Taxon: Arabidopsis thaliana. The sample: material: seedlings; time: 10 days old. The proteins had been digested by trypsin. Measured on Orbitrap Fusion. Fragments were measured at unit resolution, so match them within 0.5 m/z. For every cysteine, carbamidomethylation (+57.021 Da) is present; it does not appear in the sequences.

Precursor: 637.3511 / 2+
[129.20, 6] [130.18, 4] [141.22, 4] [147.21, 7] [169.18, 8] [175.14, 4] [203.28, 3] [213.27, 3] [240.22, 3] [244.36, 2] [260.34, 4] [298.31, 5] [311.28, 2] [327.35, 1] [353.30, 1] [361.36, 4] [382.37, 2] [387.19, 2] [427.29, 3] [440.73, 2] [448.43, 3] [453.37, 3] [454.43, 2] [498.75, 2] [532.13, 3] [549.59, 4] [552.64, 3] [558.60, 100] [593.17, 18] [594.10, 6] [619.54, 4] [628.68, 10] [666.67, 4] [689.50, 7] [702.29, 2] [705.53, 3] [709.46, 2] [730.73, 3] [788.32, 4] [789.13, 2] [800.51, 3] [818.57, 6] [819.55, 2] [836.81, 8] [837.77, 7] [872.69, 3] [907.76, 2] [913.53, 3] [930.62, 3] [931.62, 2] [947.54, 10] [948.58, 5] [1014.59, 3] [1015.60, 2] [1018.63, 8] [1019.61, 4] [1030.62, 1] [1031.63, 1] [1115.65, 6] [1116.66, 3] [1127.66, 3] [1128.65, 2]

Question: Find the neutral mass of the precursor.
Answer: Neutral mass = 2 × (m/z − 1.00728) = 1272.688 Da.

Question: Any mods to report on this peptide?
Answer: No reportable modification.

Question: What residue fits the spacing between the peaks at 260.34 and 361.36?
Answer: It works out to 101.02, which fits threonine (T) (residue mass 101.05).

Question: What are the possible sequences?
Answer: SRGPCEIITLK
Confidence in the match: 98%

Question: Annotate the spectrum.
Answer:
m/z 129.20: y1-H2O+
m/z 147.21: y1+
m/z 244.36: b2+
m/z 260.34: y2+
m/z 361.36: y3+
m/z 558.60: b5+
m/z 628.68: p-H2O++
m/z 800.51: b7+
m/z 913.53: b8+
m/z 1014.59: b9+
m/z 1015.60: b9+ isotope
m/z 1127.66: b10+
m/z 1128.65: b10+ isotope

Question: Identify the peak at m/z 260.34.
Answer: m/z 260.34 = y2+; the last 2 residues (LK), charge 1+.